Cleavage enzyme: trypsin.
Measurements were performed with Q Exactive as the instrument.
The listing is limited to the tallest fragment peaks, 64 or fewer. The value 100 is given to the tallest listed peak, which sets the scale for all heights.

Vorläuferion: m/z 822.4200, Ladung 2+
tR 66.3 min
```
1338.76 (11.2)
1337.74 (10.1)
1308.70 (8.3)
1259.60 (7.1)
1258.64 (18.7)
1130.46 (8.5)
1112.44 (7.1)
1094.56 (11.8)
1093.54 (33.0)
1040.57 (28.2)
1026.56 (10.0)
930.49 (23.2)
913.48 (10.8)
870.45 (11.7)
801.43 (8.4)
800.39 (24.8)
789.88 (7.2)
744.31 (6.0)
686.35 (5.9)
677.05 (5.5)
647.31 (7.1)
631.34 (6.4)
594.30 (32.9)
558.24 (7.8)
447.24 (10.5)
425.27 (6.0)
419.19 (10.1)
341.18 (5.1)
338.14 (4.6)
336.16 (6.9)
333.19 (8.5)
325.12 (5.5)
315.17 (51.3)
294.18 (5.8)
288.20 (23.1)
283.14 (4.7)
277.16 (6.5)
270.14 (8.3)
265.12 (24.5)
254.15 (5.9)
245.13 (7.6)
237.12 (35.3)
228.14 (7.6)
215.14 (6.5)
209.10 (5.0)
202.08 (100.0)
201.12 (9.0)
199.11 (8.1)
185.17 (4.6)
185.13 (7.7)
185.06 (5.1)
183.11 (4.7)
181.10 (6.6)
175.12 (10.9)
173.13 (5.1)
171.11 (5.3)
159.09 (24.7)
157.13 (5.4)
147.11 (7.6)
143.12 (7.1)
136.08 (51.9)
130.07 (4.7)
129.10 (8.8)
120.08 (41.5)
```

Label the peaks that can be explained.
147.11 y1 +K, 333.19 y2 +W, 447.24 y3 +N, 594.30 y4 +F, 870.45 y6 +YI, 1040.57 y8 +GI, 1258.64 y10 +SM, 202.08 b2 +SN, 315.17 b3 +L, 129.10 y1-18, 185.06 b2-17, 143.12 internal GI-28, 157.13 internal LA-28, 171.11 internal GI, 185.13 internal LA, 228.14 internal NL, 277.16 internal IY, 120.08 F immonium, 136.08 Y immonium, 159.09 W immonium

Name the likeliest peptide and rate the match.
SNLASMGIYIFNWK
Estimated confidence: very high, 99%

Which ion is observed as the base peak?
The identity of the m/z 202.08 peak is b2: the first 2 residues (SN), charge 1+.

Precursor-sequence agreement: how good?
The m/z calculates to 822.4162, so the error is +4.7 ppm.

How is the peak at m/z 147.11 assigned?
The identity of the m/z 147.11 peak is y1: the last residue (K), charge 1+.